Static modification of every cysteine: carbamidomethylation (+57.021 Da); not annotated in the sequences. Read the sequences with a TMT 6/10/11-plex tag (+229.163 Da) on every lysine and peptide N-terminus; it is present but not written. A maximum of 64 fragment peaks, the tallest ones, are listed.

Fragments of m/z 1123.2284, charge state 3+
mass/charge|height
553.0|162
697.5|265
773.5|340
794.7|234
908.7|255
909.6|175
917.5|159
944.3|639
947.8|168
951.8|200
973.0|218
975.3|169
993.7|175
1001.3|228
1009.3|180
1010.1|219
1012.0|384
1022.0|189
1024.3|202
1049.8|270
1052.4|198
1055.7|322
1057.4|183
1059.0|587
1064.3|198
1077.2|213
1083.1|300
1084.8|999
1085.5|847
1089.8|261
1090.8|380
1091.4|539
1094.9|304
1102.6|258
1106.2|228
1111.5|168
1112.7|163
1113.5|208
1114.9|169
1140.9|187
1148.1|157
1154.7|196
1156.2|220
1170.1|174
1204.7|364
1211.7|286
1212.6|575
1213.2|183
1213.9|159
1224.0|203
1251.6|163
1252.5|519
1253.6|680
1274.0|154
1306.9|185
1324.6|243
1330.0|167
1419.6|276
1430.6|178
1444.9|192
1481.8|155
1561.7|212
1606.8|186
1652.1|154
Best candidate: TSLPQHVMEPPVGAAAAGTS[Phospho]GSSLDSFSK
Match confidence: long shot
Alternatives: TSLPQHVMEPPVGAAAAGTSGSS[Phospho]LDSFSK (long shot); TSLPQHVMEPPVGAAAAGTSGS[Phospho]SLDSFSK (long shot); TSLPQHVMEPPVGAAAAGTSGSSLDS[Phospho]FSK (long shot)
The peaks do not settle the modification site.
Observed mass: 3366.663 Da
Labelled peaks under the best match:
697.5 y4
1481.8 y12
1010.1 y19^2
1059.0 y20^2
1306.9 y24^2
1419.6 y26^2
1252.5 b9
773.5 b12^2
908.7 b16^2
944.3 b17^2
1213.2 b23-H2O^2
1090.8 parent-H3PO4^3

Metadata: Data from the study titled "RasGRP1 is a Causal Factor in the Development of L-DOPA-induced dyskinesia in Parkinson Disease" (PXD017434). Organism(s): Mus musculus. Experimental condition: material: striatum; treatment: L-DOPA; extract: phosphopeptide enrichment (Fe-NTA). Proteolysis: trypsin. Precursors were fragmented using CID; instrument: Orbitrap Fusion. Expect fragment mass errors of up to 0.5 m/z.